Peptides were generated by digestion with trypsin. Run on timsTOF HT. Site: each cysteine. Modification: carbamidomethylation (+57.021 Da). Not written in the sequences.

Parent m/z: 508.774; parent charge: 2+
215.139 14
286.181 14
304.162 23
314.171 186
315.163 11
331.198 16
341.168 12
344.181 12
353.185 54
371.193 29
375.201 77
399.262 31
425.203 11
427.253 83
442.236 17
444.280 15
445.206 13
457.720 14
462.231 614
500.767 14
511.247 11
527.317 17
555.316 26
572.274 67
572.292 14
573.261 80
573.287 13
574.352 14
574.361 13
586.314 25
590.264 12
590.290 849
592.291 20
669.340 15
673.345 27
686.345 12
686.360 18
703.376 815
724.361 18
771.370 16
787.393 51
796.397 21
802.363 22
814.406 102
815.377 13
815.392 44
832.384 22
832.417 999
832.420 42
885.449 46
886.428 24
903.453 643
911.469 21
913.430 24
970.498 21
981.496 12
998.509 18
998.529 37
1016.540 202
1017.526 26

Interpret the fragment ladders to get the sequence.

Neutral mass 1015.533 Da (precursor m/z 508.774, 2+).

y ladder, read from the C-terminal end, beginning with water plus a proton (19.018):
y2 304.162: +285.144 = a gap that could be E + R, or V + W
y3 375.201: +71.039 = A
y4 462.231: +87.030 = S
y5 590.290: +128.059 = Q
y6 703.376: +113.086 = L/I
y7 832.417: +129.041 = E
y8 903.453: +71.036 = A
Step from the final y ion to the whole peptide (MH+): 113.09 = L/I

The b series is read from the N-terminus and starts from a proton (1.007):
b? 314.171: +313.164 = an open gap
b? 427.253: +113.082 = L/I
b? 555.316: +128.063 = Q

Result: LAELQSA{285.144}, incomplete where a mass is shown. Mass does not tell L from I, so L stands for either.

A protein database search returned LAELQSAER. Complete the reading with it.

285.144 = ER (calculated 285.144)
Whole peptide: calculated 1015.530 Da, measured 1015.533.

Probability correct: 0.99
Peaks accounted for: a3 at 286.181; y2 at 304.162; b3 at 314.171; internal-ELQ-18 at 353.185; internal-ELQ at 371.193; y3 at 375.201; a4 at 399.262; b4 at 427.253; y4-17 at 445.206; y4 at 462.231; a5 at 527.317; b5 at 555.316; y5-18 at 572.274; y5-17 at 573.261; y5 at 590.290; y6-17 at 686.345; y6 at 703.376; y7-18 at 814.406; y7-17 at 815.392; y7 at 832.417; y8-18 at 885.449; y8-17 at 886.428; y8 at 903.453; precursor at 1016.540